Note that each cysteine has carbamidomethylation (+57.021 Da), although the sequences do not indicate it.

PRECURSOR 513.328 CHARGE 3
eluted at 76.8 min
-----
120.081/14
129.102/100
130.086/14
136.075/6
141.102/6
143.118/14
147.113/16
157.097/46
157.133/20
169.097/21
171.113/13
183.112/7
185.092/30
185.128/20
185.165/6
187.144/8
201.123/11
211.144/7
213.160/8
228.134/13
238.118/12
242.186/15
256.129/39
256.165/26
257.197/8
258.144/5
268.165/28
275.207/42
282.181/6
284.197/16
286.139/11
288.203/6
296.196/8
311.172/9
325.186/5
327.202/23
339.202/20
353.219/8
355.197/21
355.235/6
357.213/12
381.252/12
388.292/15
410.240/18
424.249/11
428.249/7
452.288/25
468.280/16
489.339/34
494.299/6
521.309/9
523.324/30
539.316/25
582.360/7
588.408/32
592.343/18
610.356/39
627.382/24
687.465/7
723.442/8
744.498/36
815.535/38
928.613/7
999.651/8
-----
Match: SPAVLAAIAGVVTIKK - very high
Formula: C71H128N18O19
Bond coverage: 13 of 15
Protein: DNA-directed RNA polymerase subunit beta' (rpoC, Q73JJ8)
Protein positions: 1161-1176
Taxon: Treponema denticola
Neutral mass: 1536.962 Da
Order not shown by the fragments: S1-P2, G10-V11
Identified fragments: 147.11 (y1 +K), 275.21 (y2 +K), 388.29 (y3 +I), 489.34 (y4 +T), 588.41 (y5 +V), 744.50 (y7 +GV), 815.54 (y8 +A), 928.61 (y9 +I), 999.65 (y10 +A), 185.09 (b2 +SP), 256.13 (b3 +A), 355.20 (b4 +V), 468.28 (b5 +L), 539.32 (b6 +A), 610.36 (b7 +A), 723.44 (b8 +I), 129.10 (y1-H2O), 130.09 (y1-NH3), 257.20 (y2-H2O), 238.12 (b3-H2O), 521.31 (b6-H2O), 592.34 (b7-H2O), 157.10 (a2), 228.13 (a3), 327.20 (a4), 582.36 (a7), 141.10 (int PA-CO), 143.12 (int AV-CO), 157.13 (int LA-CO), 169.10 (int PA), 171.11 (int AV), 183.11 (int VT-H2O), 185.13 (int LA), 185.17 (int VL-CO), 201.12 (int VT), 213.16 (int VL), 242.19 (int IK), 256.17 (int LAA), 268.17 (int PAV), 284.20 (int AVL), 355.24 (int AVLA), 357.21 (int GVVT), 381.25 (int PAVL), 452.29 (int PAVLA), 523.32 (int PAVLAA)

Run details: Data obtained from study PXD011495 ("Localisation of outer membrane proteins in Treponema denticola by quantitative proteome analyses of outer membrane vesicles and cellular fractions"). organism=Treponema denticola ATCC 35405. Conditions of this sample: strain: ATCC 35405. Digestion enzyme: trypsin. Spectra were acquired on Q Exactive.